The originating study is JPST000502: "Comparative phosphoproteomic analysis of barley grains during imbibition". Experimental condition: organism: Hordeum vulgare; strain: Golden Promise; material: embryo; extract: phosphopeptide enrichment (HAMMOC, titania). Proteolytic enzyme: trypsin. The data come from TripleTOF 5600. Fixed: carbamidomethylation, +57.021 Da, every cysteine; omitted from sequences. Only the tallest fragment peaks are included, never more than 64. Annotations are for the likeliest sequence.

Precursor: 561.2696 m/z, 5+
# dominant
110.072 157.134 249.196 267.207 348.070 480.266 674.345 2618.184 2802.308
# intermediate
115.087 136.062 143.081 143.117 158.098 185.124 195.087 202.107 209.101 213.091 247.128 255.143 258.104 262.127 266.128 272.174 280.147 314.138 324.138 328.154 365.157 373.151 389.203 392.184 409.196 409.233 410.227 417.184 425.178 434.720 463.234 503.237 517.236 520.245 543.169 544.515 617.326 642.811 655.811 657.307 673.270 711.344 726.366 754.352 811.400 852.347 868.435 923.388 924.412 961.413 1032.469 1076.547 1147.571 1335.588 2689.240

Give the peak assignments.
272.174 y2
409.233 y3
480.266 y4
617.326 y5
674.345 y6
811.400 y7
868.435 y8
434.720 y8++
1147.571 y11
642.811 y12++
711.344 y13++
520.245 y14+++
2618.184 y24
2689.240 y25
255.143 y2-NH3
463.234 y4-NH3
157.134 a2
2802.308 prec
409.196 internal DHR
110.072 imm(H)

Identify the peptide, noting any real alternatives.
LAAADADHRDHAHHHAAHGHGHAHPR
Assignment confidence: very strong, 99%

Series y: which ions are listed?
y2, y3, y4, y5, y6, y7, y8, y11, y12, y13, y14, y24 and y25.